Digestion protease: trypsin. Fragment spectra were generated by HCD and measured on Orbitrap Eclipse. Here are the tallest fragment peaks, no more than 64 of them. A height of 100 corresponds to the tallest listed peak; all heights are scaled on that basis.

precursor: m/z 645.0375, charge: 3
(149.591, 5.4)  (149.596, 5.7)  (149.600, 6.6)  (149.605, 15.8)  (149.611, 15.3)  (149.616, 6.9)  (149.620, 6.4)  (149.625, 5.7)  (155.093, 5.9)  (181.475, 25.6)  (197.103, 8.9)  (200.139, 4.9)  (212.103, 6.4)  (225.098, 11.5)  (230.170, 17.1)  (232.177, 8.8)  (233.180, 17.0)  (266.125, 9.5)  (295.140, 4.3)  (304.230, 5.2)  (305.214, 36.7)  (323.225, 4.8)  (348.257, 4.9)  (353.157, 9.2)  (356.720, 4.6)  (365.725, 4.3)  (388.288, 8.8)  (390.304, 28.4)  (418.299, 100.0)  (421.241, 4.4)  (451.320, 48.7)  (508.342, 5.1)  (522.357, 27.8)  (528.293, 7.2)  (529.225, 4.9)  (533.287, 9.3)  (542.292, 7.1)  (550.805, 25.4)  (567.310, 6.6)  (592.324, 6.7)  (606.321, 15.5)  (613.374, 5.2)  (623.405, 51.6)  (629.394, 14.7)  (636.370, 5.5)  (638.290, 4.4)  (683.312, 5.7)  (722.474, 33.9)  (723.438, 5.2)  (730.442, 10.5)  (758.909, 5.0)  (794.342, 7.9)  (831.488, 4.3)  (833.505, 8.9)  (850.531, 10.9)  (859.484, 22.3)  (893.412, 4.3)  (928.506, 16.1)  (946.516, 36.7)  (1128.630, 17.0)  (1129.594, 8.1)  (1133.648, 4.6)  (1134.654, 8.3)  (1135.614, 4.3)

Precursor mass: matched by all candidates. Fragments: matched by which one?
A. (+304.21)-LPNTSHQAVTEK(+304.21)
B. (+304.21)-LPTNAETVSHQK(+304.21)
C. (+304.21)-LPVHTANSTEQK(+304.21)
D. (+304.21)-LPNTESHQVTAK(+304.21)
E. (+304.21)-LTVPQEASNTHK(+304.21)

Candidate D. A count of matched b and y ions gives 4 for A, 3 for B, 2 for C, 12 for D and 2 for E.

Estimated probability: 99%
Fragment assignments:
- 451.320: y1
- 522.357: y2
- 623.405: y3
- 722.474: y4
- 850.531: y5
- 418.299: b1
- 629.394: b3
- 730.442: b4
- 859.484: b5
- 946.516: b6
- 542.292: b7^2+
- 606.321: b8^2+
- 833.505: y5-NH3
- 928.506: b6-H2O
- 533.287: b7-H2O^2+
- 390.304: a1
- 831.488: a5
- 197.103: int. SH-CO
- 212.103: int. PN
- 225.098: int. SH
- 266.125: int. HQ
- 353.157: int. SHQ
- 529.225: int. PNTES
- 305.214: tag ion